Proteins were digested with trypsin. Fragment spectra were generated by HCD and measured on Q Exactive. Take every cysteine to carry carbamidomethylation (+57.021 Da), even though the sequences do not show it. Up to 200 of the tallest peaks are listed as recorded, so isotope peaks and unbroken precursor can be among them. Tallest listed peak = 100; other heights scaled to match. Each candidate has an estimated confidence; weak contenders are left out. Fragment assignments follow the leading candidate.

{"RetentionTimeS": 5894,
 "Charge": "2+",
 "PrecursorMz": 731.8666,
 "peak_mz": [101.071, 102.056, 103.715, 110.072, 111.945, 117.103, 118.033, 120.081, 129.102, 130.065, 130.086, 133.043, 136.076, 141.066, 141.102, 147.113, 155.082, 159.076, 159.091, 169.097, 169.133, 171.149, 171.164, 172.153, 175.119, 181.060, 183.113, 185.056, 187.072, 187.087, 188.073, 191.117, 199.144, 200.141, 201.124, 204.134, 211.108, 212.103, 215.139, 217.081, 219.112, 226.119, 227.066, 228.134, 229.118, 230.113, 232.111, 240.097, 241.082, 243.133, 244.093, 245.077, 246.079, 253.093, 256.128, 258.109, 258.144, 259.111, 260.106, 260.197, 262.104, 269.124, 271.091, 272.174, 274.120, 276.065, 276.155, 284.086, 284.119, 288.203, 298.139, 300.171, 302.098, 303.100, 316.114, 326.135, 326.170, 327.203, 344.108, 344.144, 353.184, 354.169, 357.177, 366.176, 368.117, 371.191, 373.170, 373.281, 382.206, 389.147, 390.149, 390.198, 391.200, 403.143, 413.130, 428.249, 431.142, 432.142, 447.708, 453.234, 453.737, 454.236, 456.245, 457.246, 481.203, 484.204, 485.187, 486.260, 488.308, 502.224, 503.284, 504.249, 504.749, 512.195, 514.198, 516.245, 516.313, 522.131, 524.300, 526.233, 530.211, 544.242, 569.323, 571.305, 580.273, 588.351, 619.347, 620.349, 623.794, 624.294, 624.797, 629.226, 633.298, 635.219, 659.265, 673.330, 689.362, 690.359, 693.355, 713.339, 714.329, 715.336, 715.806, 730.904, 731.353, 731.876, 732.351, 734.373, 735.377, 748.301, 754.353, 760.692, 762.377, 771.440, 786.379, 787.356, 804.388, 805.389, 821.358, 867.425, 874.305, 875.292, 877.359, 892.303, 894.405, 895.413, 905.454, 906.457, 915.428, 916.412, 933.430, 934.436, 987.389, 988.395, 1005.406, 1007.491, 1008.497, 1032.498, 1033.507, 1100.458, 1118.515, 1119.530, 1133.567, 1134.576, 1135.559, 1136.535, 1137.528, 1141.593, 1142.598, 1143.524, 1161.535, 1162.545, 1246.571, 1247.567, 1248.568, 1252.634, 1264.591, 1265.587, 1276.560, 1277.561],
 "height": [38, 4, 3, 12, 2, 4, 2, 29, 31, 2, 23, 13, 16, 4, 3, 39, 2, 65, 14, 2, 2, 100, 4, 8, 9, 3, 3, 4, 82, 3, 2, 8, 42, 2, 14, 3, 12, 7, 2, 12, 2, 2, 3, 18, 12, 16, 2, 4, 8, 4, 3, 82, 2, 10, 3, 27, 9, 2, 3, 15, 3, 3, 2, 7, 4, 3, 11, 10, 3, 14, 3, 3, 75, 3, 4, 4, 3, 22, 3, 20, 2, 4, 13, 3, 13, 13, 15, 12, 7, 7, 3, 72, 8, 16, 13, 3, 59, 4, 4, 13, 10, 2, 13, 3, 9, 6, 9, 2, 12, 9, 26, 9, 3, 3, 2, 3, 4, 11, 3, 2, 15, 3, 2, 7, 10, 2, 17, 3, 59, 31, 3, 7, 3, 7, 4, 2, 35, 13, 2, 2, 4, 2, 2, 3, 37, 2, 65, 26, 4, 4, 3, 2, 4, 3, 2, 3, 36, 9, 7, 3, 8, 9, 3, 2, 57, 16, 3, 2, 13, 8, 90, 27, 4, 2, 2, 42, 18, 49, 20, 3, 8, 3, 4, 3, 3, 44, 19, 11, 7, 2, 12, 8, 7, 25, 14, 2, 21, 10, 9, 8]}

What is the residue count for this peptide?
Length: 12 residues.

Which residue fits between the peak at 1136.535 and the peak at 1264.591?
Here the gap is 128.056, a match for glutamine (Q) with its residue mass of 128.059.

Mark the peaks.
Q immonium (101.071), E immonium (102.056), y1-H2O (129.102), y1-NH3 (130.086), C(cam) immonium (133.043), y1 (147.113), a2 (171.149), a2 isotope (172.153), b2 (199.144), y2 (260.197), b3 (327.203), internal QEL-H2O (353.184), internal VQE (357.177), internal QEL (371.191), y3 (373.281), internal LCD (389.147), internal LCD isotope (390.149), a4 (428.249), y7^2+ (447.708), b4 (456.245), b4 isotope (457.246), y4 (488.308), y8^2+ (504.249), y8^2+ isotope (504.749), internal CDMD (522.131), y5 (619.347), y5 isotope (620.349), y10-H2O^2+ (623.794), y10-H2O^2+ isotope (624.294), y10-H2O^2+ 2nd isotope (624.797), y11-H2O^2+ (673.330), y6 (734.373), y6 isotope (735.377), y7 (894.405), y7 isotope (895.413), y8 (1007.491), y8 isotope (1008.497), y9-H2O (1118.515), y9 (1136.535), y10-H2O (1246.571), y10-NH3 (1247.567), y10-NH3 isotope (1248.568), y10 (1264.591), y10 isotope (1265.587)

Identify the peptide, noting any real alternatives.
VVQELCDMDLLK [0.99]